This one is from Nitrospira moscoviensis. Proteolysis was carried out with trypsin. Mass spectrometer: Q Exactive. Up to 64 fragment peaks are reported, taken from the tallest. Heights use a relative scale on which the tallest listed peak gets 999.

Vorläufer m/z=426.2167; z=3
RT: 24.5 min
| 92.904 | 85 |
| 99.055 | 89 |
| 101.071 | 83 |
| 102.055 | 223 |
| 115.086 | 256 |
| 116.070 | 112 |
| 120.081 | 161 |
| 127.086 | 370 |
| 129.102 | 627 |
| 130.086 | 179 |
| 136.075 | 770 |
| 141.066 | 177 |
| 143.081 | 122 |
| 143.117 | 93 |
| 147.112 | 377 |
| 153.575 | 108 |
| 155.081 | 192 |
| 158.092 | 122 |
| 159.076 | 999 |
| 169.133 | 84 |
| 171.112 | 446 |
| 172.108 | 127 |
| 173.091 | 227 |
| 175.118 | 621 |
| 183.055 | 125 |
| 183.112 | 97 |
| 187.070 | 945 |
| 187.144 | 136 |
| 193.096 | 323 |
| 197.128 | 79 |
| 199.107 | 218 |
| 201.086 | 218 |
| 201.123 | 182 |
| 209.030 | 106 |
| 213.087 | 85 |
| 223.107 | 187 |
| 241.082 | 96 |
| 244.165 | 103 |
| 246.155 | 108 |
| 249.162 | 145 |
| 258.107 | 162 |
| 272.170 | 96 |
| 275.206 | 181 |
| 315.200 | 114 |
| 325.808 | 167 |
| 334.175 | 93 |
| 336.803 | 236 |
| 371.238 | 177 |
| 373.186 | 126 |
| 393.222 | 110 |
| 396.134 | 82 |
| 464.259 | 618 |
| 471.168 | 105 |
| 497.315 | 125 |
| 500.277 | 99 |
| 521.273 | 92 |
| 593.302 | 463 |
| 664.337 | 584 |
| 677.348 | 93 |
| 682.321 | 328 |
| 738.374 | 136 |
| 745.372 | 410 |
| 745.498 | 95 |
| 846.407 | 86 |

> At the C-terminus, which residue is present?
It is lysine (K).

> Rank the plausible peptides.
IGYPTPDEEKK
Assignment confidence: firm, 99%

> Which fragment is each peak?
immonium E 102.055 | y1-H2O 129.102 | y1-NH3 130.086 | immonium Y 136.075 | a2 143.117 | y1 147.112 | b2 171.112 | y2 275.206 | b3 334.175 | y6++ 373.186 | y6 745.372
Probable second peptide in the scan: DAAEAFAR/2 at m/z 425.70, with y1 175.118 | b2 187.070 | y2 246.155 | b3 258.107 | y3 393.222 | y4 464.259 | y5 593.302 | y6 664.337